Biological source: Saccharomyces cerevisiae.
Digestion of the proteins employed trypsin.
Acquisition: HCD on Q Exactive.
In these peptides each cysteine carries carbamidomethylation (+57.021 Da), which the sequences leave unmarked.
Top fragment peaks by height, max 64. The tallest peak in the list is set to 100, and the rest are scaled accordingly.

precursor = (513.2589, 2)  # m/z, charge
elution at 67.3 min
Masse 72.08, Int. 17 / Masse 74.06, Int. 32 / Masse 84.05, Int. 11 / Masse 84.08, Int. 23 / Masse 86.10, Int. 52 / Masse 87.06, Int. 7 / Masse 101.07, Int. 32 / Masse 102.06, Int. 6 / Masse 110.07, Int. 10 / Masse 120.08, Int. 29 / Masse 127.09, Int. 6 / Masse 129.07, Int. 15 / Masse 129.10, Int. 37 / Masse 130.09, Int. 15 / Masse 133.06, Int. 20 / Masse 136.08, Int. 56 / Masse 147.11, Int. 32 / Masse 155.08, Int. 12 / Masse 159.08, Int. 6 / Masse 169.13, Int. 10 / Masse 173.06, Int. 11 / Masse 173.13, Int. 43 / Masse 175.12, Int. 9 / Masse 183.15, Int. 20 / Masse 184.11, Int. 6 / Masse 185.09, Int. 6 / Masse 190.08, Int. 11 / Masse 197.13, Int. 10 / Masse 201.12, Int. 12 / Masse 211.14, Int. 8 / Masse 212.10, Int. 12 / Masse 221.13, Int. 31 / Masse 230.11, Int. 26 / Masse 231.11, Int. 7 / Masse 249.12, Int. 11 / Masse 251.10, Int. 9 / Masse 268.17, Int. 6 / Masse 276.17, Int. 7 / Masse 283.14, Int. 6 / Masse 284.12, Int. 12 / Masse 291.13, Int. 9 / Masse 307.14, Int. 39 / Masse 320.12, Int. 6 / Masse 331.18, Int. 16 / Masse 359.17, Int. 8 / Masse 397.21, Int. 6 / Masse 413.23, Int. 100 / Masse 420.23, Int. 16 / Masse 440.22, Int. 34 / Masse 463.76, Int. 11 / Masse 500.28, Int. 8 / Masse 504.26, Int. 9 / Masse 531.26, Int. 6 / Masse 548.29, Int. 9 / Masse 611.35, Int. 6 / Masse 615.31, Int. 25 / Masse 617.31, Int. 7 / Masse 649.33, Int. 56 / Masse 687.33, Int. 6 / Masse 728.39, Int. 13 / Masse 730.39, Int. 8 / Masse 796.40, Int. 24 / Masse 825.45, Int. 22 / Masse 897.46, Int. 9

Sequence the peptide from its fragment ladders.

For precursor m/z 513.2589 and charge 2+: neutral mass 1024.503 Da.

With water plus a proton (19.018) as the starting point, the y ladder from the C-terminus reads:
y1 147.11: +128.09 = K
y2 307.14: +160.03 = C(+57.02)
y3 420.23: +113.09 = L/I
y4 548.29: +128.06 = Q
y5 649.33: +101.04 = T
y6 796.40: +147.07 = F
y7 897.46: +101.06 = T
Gap from the last y ion to MH+: 128.05 = a gap that could be Q, or A + G

b ladder as read from the N-terminus, with a proton (1.007) as the base:
b? 129.07: +128.06 = a gap that could be Q, or A + G
b? 230.11: +101.04 = T

What the steps support is {128.06}TFTQLCK; they leave the rest open. L is written for L/I.

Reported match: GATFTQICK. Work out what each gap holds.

GA accounts for the 128.06 gap (calc. 128.059).
Whole peptide: calculated 1024.501 Da, measured 1024.503.

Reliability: confident, 99%
Matched peaks: 649.33 [y5], 86.10 [immonium L/I], 307.14 [y2], 129.10 [y1-H2O], 440.22 [y7-H2O²⁺], 74.06 [immonium T], 101.07 [a2], 147.11 [y1], 120.08 [immonium F], 230.11 [b3], 796.40 [y6], 84.08 [immonium K-NH3], 420.23 [y3], 130.09 [y1-NH3], 129.07 [b2], 212.10 [b3-H2O], 84.05 [immonium Q-NH3], 897.46 [y7], 504.26 [precursor-H2O²⁺], 548.29 [y4], 359.17 [b4-H2O], 531.26 [y4-NH3]